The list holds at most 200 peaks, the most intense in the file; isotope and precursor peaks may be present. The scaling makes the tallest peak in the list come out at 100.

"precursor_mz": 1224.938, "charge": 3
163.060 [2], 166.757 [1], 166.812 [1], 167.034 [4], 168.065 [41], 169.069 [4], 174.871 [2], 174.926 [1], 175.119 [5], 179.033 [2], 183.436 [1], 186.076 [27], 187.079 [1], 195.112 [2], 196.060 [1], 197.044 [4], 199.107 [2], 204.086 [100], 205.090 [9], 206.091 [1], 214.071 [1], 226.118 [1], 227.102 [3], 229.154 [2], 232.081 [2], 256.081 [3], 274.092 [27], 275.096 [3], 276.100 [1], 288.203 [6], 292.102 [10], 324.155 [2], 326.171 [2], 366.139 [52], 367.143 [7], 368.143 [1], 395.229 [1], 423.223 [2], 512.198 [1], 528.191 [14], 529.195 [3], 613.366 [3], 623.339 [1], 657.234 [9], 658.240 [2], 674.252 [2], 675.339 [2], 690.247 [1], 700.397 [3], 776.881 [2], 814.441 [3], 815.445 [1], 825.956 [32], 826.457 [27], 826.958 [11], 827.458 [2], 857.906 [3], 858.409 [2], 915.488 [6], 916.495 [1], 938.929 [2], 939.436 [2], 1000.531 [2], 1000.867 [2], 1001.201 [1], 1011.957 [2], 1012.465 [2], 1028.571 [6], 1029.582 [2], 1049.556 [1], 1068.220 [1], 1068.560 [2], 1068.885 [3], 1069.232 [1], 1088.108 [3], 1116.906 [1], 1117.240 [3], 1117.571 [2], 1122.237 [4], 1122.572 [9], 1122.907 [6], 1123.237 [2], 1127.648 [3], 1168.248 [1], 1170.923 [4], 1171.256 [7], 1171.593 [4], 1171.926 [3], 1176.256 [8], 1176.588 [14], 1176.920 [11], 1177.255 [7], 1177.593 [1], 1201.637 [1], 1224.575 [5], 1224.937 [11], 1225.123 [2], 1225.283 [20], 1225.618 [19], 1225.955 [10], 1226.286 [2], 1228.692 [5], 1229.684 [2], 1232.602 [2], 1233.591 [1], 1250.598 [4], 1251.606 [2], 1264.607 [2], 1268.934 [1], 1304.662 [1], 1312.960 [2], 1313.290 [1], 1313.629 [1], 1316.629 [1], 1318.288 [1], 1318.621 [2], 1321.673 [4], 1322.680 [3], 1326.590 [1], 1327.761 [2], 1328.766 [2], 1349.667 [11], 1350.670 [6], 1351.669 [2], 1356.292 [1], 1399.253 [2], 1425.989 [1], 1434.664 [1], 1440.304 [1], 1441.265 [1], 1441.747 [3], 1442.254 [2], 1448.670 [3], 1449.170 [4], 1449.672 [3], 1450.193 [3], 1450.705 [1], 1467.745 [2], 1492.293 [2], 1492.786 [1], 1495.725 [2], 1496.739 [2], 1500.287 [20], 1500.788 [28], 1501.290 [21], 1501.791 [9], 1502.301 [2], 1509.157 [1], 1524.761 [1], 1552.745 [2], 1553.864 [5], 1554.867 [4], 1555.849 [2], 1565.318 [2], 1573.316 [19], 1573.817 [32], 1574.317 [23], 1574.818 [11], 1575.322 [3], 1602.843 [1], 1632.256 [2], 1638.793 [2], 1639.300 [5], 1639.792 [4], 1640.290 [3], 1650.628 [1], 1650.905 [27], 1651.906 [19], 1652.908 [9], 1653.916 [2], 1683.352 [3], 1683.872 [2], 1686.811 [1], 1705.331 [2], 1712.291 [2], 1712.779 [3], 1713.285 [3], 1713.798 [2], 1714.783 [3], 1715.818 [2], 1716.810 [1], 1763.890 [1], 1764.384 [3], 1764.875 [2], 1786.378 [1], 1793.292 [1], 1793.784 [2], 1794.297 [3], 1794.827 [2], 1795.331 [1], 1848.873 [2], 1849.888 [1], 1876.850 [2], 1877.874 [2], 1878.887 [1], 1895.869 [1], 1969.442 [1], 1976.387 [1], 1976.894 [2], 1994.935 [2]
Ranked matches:
* RSNYTPITNVPPEVTVLTNSPVELR carrying about 876 Da of N-glycan of unsettled composition | 90%
Precursor neutral mass: 3671.792 Da
Peaks accounted for: y1+ = 175.119; y2+ = 288.203; y5+ = 613.366; y6+ = 700.397; y7+ = 814.441; y8+ = 915.488; y9+ = 1028.571; y10+ = 1127.648; y11+ = 1228.692; y12+ = 1327.761; y14+ = 1553.864; y15+ = 1650.905; y15++ = 825.956; y20++ = 1088.108; HexNAc-2H2O = 168.065; HexNAc-H2O = 186.076; HexNAc = 204.086; HexHexNAc = 366.139; Hex2HexNAc = 528.191; Y1+++ = 1000.531; Y2+++ = 1068.220; Y2+Fuc+++ = 1116.906; Y3+++ = 1122.237; Y4+++ = 1176.256; Y1++ = 1500.287; Y1+Fuc++ = 1573.316; Y4++ = 1763.890; precursor+++ = 1224.937; internal PP = 195.112; internal TP = 199.107; internal PE = 227.102; internal PPE = 324.155; internal PEV = 326.171; internal VPPE = 423.223; internal PPEVTV = 623.339; HexNAc-2H2O 13C = 169.069; HexNAc-H2O 13C = 187.079; HexNAc 13C = 205.090; HexNAc 13C2 = 206.091; HexHexNAc 13C = 367.143; HexHexNAc 13C2 = 368.143; Hex2HexNAc 13C = 529.195; y7+ 13C = 815.445; y15++ 13C = 826.457; y15++ 13C2 = 826.958; y15++ 13C3 = 827.458; y8+ 13C = 916.495; Y1+++ 13C = 1000.867; Y1+++ 13C2 = 1001.201; y9+ 13C = 1029.582; Y2+++ 13C = 1068.560; Y2+Fuc+++ 13C = 1117.240; Y2+Fuc+++ 13C2 = 1117.571; Y3+++ 13C = 1122.572; Y3+++ 13C2 = 1122.907; Y3+++ 13C3 = 1123.237; Y4+++ 13C = 1176.588; Y4+++ 13C2 = 1176.920; Y4+++ 13C3 = 1177.255; y12+ 13C = 1328.766; Y1++ 13C = 1500.788; Y1++ 13C2 = 1501.290; Y1++ 13C3 = 1501.791; y14+ 13C = 1554.867; Y1+Fuc++ 13C = 1573.817; Y1+Fuc++ 13C2 = 1574.317; Y1+Fuc++ 13C3 = 1574.818; y15+ 13C = 1651.906; y15+ 13C2 = 1652.908; y15+ 13C3 = 1653.916; Y4++ 13C = 1764.384; Y4++ 13C2 = 1764.875

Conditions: Protease for the digest: trypsin. Fragmentation method: HCD.